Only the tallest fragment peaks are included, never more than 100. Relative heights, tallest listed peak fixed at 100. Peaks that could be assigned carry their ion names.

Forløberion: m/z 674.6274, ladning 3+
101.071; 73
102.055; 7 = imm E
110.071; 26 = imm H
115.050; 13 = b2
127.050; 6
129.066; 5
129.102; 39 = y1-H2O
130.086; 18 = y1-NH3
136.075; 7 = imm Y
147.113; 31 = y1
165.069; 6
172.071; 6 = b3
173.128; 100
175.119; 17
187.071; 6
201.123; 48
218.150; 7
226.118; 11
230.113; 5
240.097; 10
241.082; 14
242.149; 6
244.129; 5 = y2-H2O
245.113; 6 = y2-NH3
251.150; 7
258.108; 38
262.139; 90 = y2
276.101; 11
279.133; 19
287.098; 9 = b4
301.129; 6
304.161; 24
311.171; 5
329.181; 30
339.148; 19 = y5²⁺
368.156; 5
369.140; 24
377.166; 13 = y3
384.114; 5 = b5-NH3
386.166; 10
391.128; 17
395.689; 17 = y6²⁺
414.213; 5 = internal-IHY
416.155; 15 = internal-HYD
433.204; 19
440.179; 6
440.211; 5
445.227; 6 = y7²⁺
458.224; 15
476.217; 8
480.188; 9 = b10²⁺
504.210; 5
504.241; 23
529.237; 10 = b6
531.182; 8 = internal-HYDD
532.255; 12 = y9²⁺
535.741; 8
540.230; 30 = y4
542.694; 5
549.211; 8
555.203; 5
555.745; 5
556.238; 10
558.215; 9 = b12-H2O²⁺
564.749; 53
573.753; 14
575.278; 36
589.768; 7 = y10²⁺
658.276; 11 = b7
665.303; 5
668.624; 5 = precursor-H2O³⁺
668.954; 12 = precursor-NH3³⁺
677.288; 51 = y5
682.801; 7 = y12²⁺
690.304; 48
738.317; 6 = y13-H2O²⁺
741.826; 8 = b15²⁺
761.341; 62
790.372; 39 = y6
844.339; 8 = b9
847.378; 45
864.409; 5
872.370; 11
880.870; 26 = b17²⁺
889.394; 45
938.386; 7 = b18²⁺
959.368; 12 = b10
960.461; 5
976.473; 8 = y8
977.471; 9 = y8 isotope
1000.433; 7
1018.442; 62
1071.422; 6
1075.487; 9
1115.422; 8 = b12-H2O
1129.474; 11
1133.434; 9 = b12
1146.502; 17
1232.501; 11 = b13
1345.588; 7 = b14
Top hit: GGGDNKEGEDSSVIHYDDK - very high
Molecular formula: C82H124N24O36; Theoretical neutral mass: 2020.8610 Da; Error: -0.3 ppm; Matched intensity: 38%; Organism: Homo sapiens; Observed mass: 2020.860 Da; Stretches of unproven order: N5-K6, G8-E9

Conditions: The sample was sourced from Homo sapiens. Sample conditions: method: strong cation exchange fractionation; extract: strong cation exchange peptide fraction; fraction: SCX fraction 3. For these spectra the fragmentation method was HCD.